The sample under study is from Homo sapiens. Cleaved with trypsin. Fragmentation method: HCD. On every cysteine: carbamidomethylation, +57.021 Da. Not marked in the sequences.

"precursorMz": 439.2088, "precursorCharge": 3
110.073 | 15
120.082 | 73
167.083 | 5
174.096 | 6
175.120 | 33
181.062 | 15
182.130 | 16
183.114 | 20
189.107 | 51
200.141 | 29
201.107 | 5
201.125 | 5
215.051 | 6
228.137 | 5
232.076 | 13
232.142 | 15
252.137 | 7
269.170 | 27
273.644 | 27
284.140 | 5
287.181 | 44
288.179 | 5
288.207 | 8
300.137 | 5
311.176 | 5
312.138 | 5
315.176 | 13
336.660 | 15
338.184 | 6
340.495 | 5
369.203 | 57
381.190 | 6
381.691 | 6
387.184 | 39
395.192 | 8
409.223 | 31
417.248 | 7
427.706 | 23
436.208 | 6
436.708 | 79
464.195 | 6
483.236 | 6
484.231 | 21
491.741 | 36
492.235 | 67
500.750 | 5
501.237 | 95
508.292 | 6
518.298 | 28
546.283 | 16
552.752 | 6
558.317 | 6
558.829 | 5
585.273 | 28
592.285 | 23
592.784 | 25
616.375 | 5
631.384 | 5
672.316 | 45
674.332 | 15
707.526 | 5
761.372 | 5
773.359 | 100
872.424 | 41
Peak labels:
y1+ 175.120
y2+ 232.142
y3+ 369.203
y4+ 484.231
y5+ 585.273
y6+ 672.316
y6++ 336.660
y7+ 773.359
y7++ 387.184
y8+ 872.424
y9++ 500.750
y5-H2O++ 284.140
y9-H2O++ 491.741
y9-NH3++ 492.235
internal VT-H2O 183.114
internal QV-CO 200.141
internal VT 201.125
internal QV 228.137
imm H 110.073
Match: (+42.01)-LCQVTSTDHGR - 99%
PTMs: acetylation on the N-terminus; Chemical formula: C52H86N18O20S; Monoisotopic mass: 1314.5986 Da; Precursor error: +4.5 ppm; Matched intensity: 43%; Cleavages seen: 9 of 10; Protein's organism: Homo sapiens; Observed mass: 1314.605 Da; Order taken from the database: L1-C2